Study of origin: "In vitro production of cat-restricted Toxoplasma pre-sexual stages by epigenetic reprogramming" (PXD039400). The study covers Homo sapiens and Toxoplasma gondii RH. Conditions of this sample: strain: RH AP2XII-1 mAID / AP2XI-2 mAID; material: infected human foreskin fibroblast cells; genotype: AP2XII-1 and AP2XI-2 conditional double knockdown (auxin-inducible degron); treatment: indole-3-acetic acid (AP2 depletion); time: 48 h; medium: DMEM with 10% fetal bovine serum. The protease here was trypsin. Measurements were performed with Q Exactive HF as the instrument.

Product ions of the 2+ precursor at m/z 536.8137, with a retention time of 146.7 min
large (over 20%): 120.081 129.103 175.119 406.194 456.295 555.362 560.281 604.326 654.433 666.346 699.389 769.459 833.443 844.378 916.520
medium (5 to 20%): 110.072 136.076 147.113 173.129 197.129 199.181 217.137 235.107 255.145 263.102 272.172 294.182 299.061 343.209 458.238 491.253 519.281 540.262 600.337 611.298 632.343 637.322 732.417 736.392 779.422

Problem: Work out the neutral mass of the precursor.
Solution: Evaluating 2 × (m/z − 1.00728) gives 1071.613 Da.

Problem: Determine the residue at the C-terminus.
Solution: Arginine, symbol R.

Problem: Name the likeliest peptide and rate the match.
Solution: GVFDVVIAPR - 99%

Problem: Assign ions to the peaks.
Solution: 175.12 y1+ | 272.17 y2+ | 343.21 y3+ | 456.30 y4+ | 555.36 y5+ | 654.43 y6+ | 769.46 y7+ | 916.52 y8+ | 255.15 y2-NH3+ | 129.10 a2+ | 235.11 int. FD-CO | 263.10 int. FD | 120.08 imm F